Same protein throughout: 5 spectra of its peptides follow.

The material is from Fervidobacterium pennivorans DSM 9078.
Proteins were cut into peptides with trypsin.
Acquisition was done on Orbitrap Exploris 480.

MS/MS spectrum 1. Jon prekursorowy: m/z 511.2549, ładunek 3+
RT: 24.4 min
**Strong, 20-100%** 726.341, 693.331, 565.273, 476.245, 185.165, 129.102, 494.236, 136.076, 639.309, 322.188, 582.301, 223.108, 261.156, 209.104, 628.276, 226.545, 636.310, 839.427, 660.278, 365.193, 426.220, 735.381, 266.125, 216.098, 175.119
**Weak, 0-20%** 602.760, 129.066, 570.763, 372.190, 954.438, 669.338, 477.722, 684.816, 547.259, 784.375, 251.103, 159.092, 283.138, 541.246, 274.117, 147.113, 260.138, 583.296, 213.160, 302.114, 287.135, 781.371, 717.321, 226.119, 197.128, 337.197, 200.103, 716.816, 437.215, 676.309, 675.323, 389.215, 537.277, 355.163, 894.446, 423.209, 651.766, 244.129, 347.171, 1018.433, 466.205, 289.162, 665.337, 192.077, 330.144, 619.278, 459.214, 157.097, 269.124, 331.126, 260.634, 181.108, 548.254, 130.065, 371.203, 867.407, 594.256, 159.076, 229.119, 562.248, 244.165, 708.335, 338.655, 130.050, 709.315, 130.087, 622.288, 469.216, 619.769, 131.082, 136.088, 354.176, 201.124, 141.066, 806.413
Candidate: AHGVEAQLSYSQNK
Match probability: 99%
Fragment annotation:
  147.113 y1
  261.156 y2
  131.082 y2^2
  389.215 y3
  476.245 y4
  639.309 y5
  726.341 y6
  839.427 y7
  209.104 b2
  266.125 b3
  365.193 b4
  494.236 b5
  565.273 b6
  283.138 b6^2
  693.331 b7
  347.171 b7^2
  806.413 b8
  636.310 b12^2
  129.102 y1-H2O
  130.087 y1-NH3
  244.129 y2-NH3
  371.203 y3-H2O
  372.190 y3-NH3
  459.214 y4-NH3
  622.288 y5-NH3
  708.335 y6-H2O
  709.315 y6-NH3
  355.163 y6-NH3^2
  547.259 b6-H2O
  675.323 b7-H2O
  676.309 b7-NH3
  338.655 b7-NH3^2
  684.816 b13-NH3^2
  181.108 a2
  337.197 a4
  537.277 a6
  665.337 a7
  157.097 internal-GV
  200.103 internal-AQ
  201.124 internal-LS
  216.098 internal-SQ
  223.108 internal-SY-CO
  229.119 internal-VE
  251.103 internal-SY
  136.076 imm Y

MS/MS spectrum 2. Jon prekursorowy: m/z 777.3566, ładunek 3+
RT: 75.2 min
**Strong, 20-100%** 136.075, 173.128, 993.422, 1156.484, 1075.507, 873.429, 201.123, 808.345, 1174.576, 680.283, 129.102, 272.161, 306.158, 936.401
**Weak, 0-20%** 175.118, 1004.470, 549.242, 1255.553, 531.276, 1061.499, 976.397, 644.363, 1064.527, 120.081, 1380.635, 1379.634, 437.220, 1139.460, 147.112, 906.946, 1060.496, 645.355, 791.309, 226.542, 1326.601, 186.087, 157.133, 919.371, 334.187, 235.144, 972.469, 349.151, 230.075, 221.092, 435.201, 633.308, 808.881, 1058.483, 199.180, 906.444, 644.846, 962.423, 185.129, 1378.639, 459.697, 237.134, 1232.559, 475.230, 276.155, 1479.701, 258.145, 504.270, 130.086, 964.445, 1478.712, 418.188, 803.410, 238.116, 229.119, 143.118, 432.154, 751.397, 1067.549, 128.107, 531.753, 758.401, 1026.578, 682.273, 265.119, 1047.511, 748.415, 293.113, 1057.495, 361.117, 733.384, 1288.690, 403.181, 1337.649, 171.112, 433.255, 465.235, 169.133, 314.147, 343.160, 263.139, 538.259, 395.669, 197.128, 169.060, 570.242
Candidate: KSSDIINDMAVYGQQMNEMR
Match probability: 99%
Fragment annotation:
  175.118 y1
  306.158 y2
  435.201 y3
  549.242 y4
  680.283 y5
  808.345 y6
  936.401 y7
  993.422 y8
  1156.484 y9
  1255.553 y10
  1326.601 y11
  418.188 b4
  531.276 b5
  644.363 b6
  758.401 b7
  873.429 b8
  437.220 b8^2
  1004.470 b9
  1075.507 b10
  538.259 b10^2
  1174.576 b11
  1337.649 b12
  791.309 y6-NH3
  395.669 y6-H2O^2
  919.371 y7-NH3
  459.697 y7-H2O^2
  976.397 y8-NH3
  1139.460 y9-NH3
  1057.495 b10-H2O
  1058.483 b10-NH3
  1047.511 a10
  143.118 internal-AV-CO
  171.112 internal-AV
  186.087 internal-GQ
  221.092 internal-YG
  229.119 internal-DI
  230.075 internal-ND
  235.144 internal-VY-CO
  263.139 internal-VY
  314.147 internal-GQQ
  343.160 internal-IND
  349.151 internal-YGQ
  361.117 internal-NDM
  403.181 internal-SSDI
  432.154 internal-NDMA
  136.075 imm Y
Apparently also in the isolation window: TVAIMPVHVFGNPC[Carbamidomethyl]AVEEVEK, charge 3, m/z 776.06; its peaks: y1 147.112, b2 201.123, b3 272.161, y2 276.155, y5 633.308, y7 803.410, y9 1060.496

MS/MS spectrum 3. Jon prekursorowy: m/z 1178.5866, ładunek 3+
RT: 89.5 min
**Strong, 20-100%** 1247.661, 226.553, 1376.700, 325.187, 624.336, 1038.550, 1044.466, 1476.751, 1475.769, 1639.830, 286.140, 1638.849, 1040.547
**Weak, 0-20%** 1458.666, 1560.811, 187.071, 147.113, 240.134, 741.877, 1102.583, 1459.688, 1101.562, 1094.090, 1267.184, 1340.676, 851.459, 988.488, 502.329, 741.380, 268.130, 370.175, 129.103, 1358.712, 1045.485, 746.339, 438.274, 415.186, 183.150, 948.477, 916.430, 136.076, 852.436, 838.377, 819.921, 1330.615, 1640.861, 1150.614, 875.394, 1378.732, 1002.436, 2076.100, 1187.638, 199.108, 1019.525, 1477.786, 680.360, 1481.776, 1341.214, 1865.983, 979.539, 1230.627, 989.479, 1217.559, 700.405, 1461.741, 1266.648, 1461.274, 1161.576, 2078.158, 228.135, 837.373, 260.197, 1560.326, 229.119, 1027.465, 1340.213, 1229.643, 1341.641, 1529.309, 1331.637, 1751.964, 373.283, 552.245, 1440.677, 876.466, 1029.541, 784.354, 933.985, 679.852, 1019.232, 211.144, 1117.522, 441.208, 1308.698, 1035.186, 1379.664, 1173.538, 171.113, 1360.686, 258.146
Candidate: EGVEPTGNAM[Oxidation]GTGIQPINLYVEPGNKSFDELLK
Match probability: 99%
Fragment annotation:
  147.113 y1
  260.197 y2
  373.283 y3
  502.329 y4
  851.459 y7
  979.539 y8
  1150.614 y10
  1247.661 y11
  624.336 y11^2
  1376.700 y12
  1475.769 y13
  1638.849 y14
  819.921 y14^2
  876.466 y15^2
  1865.983 y16
  2076.100 y18
  1038.550 y18^2
  1102.583 y19^2
  1187.638 y21^2
  1266.648 y23^2
  1340.213 y24^2
  187.071 b2
  286.140 b3
  415.186 b4
  784.354 b8
  1002.436 b10
  1330.615 b14
  1458.666 b15
  129.103 y1-H2O
  1229.643 y11-H2O
  1230.627 y11-NH3
  1358.712 y12-H2O
  679.852 y12-H2O^2
  1029.541 y18-H2O^2
  1094.090 y19-NH3^2
  268.130 b3-H2O
  837.373 b9-H2O
  258.146 a3
  171.113 internal-GI
  183.150 internal-PI-CO
  199.108 internal-PT
  211.144 internal-PI
  228.135 internal-IN
  229.119 internal-VE
  325.187 internal-PIN
  370.175 internal-PTGN
  438.274 internal-PINL
  441.208 internal-PTGNA
  700.405 internal-PINLYV
  136.076 imm Y
  680.360 y12-H2O^2+i

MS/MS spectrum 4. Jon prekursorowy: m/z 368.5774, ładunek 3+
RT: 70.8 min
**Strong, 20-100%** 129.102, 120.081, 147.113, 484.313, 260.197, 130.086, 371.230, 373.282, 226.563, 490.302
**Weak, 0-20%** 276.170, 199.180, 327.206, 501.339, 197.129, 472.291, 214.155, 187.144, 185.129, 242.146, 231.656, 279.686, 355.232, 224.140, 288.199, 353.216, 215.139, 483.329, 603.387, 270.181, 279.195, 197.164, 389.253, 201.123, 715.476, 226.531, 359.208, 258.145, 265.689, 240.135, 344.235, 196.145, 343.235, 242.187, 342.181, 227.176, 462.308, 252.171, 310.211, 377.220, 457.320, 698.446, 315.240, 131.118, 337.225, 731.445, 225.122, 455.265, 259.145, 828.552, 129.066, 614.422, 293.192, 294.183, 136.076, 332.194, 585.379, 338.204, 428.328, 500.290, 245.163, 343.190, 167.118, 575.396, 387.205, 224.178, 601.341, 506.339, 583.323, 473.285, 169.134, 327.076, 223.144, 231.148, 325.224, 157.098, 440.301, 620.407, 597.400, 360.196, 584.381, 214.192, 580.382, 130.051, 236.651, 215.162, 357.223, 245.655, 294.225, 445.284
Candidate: FKITLQLLK
Match probability: 99%
Fragment annotation:
  147.113 y1
  260.197 y2
  373.282 y3
  187.144 y3^2
  501.339 y4
  614.422 y5
  715.476 y6
  828.552 y7
  276.170 b2
  389.253 b3
  490.302 b4
  245.655 b4^2
  603.387 b5
  731.445 b6
  129.102 y1-H2O
  130.086 y1-NH3
  242.187 y2-H2O
  483.329 y4-H2O
  484.313 y4-NH3
  597.400 y5-NH3
  698.446 y6-NH3
  259.145 b2-NH3
  472.291 b4-H2O
  236.651 b4-H2O^2
  585.379 b5-H2O
  293.192 b5-H2O^2
  357.223 b6-H2O^2
  462.308 a4
  575.396 a5
  197.129 internal-IT-H2O
  199.180 internal-LL-CO
  215.139 internal-IT
  227.176 internal-LL
  325.224 internal-KIT-H2O
  343.235 internal-KIT
  355.232 internal-LQL
  120.081 imm F

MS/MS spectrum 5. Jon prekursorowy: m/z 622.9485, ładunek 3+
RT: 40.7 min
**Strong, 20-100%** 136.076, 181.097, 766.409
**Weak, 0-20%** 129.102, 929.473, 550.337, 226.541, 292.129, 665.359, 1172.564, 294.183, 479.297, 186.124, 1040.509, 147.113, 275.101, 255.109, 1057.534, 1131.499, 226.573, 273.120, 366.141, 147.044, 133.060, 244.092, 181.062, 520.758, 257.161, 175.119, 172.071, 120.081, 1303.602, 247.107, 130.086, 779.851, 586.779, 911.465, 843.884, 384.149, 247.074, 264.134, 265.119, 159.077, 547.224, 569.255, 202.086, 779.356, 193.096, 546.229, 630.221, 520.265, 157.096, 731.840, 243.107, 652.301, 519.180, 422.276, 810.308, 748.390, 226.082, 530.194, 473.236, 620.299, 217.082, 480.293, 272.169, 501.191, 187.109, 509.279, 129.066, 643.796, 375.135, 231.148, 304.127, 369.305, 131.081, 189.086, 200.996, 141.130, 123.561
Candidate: YQNGTMDQYTDAGKFK
Match probability: 99%
Fragment annotation:
  147.113 y1
  294.183 y2
  422.276 y3
  479.297 y4
  550.337 y5
  665.359 y6
  766.409 y7
  929.473 y8
  1057.534 y9
  1172.564 y10
  586.779 y10^2
  1303.602 y11
  652.301 y11^2
  292.129 b2
  810.308 b7
  129.102 y1-H2O
  130.086 y1-NH3
  748.390 y7-H2O
  911.465 y8-H2O
  1040.509 y9-NH3
  520.265 y9-H2O^2
  520.758 y9-NH3^2
  643.796 y11-NH3^2
  779.356 y14-H2O^2
  779.851 y14-NH3^2
  843.884 y15-NH3^2
  275.101 b2-NH3
  546.229 b5-H2O
  264.134 a2
  129.066 internal-AG
  131.081 internal-GT-CO
  159.077 internal-GT
  172.071 internal-NG
  186.124 internal-GK
  189.086 internal-TD-CO
  217.082 internal-TD
  243.107 internal-QN
  244.092 internal-DQ
  247.074 internal-MD
  247.107 internal-YT-H2O
  255.109 internal-NGT-H2O
  257.161 internal-AGK
  265.119 internal-YT
  273.120 internal-NGT
  375.135 internal-MDQ
  120.081 imm F
  136.076 imm Y

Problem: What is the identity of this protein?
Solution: Zn-dependent protease-like protein (Ferpe_1908, H9UEL4).

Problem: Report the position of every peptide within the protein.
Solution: AHGVEAQLSYSQNK (16-29), YQNGTMDQYTDAGKFK (35-50), FKITLQLLK (49-57), KSSDIINDMAVYGQQMNEMR (132-151), EGVEPTGNAMGTGIQPINLYVEPGNKSFDELLK (315-347).

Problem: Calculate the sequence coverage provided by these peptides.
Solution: They cover 90 of 435 residues (21%).